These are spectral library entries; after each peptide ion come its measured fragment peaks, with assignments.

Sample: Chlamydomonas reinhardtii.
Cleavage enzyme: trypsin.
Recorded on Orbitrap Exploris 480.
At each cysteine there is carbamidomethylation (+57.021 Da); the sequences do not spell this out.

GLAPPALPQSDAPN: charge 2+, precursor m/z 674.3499
157.06	4	?
169.10	5	int. AP
171.11	19	b2
174.09	8	?
175.12	11	?
185.17	16	?
188.10	3	int. QS-CO
202.08	8	?
210.03	3	?
212.14	3	?
213.09	10	y2-NH3
213.16	7	?
216.10	4	int. QS
226.12	11	int. PQ
228.14	4	?
230.11	100	y2
242.15	7	b3
266.15	13	int. APP
283.18	6	?
289.16	3	?
301.15	7	y3
313.15	5	int. PQS
337.19	4	int. APPA
339.20	3	b4
351.24	6	?
379.23	18	int. LAPP
428.18	11	int. PQSD
436.25	5	b5
450.27	4	?
471.22	4	?
481.20	3	?
488.31	4	?
499.22	25	int. PQSDA
507.29	7	b6
515.33	4	?
521.35	4	?
549.34	8	?
592.38	18	a7
604.35	5	int. PPALPQ
612.30	3	?
620.38	39	b7
630.36	4	?
662.84	4	?
701.41	15	?
710.31	3	y7-H2O
711.30	5	y7-NH3
728.32	36	y7
800.49	5	?
806.41	12	?
841.41	4	y8
849.45	7	?
868.96	4	?
877.44	19	?
919.48	6	?
960.52	7	?
1020.51	6	?
1075.55	13	?
1106.55	18	y11
1118.59	13	b12
1134.56	9	?
1146.59	8	?
1177.60	3	?
1243.60	3	?
1324.67	3	?
Chance of being right: 0.99